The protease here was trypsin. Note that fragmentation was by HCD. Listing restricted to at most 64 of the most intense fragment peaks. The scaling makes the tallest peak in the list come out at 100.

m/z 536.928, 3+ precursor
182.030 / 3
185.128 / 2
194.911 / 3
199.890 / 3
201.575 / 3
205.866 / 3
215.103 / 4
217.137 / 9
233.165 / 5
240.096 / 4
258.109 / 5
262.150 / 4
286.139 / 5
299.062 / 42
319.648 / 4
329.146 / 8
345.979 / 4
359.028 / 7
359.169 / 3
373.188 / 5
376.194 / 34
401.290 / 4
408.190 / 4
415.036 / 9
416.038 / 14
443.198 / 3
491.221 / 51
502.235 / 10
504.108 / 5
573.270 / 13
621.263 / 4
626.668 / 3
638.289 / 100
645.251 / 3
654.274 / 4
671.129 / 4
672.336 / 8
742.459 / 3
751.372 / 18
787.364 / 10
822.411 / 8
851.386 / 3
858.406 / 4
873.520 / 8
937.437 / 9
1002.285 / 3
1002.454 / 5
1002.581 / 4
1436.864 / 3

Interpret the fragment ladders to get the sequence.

Given a precursor m/z of 536.928 and a charge of 3+, the neutral mass equals 1607.762 Da.

We read the y series from the C-terminus, starting from water plus a proton (19.018):
y2 262.150: +243.132 = a gap (could be D + K, or R + S, in either order)
y3 376.194: +114.044 = N
y4 491.221: +115.027 = D
y5 638.289: +147.068 = F
y6 751.372: +113.083 = L/I
y7 822.411: +71.039 = A
y8 937.437: +115.026 = D
Subtracting the last y ion from MH+: 671.33 = an open gap

b ladder as read from the N-terminus, with a proton (1.007) as the base:
b ion 373.188: +372.181 = an open gap
b ion 502.235: +129.047 = E
b ion 573.270: +71.035 = A
b ion 672.336: +99.066 = V
b ion 787.364: +115.028 = D
b ion 858.406: +71.042 = A

Reading, N- to C-terminus: [372.181]EAVDALFDN[243.132] (unresolved stretches are given as masses). Each L may be isoleucine.

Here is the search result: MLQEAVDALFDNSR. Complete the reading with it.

372.181 Da is MLQ, whose residues add up to 372.183.
243.132 Da is SR, whose residues add up to 243.133.
Whole peptide: calculated 1607.761 Da, measured 1607.762.

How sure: 0.99
Identified fragments: 638.289 (y5); 491.221 (y4); 376.194 (y3); 751.372 (y6); 573.270 (b5); 502.235 (b4); 787.364 (b7); 937.437 (y8); 217.137 (a2); 329.146 (internal QEA); 672.336 (b6); 822.411 (y7); 258.109 (internal QE); 286.139 (internal AVD); 373.188 (b3); 858.406 (b8); 240.096 (internal QE-H2O); 319.648 (y5++); 262.150 (y2); 621.263 (y5-NH3); 215.103 (internal VD); 359.169 (y3-NH3); 185.128 (internal AL)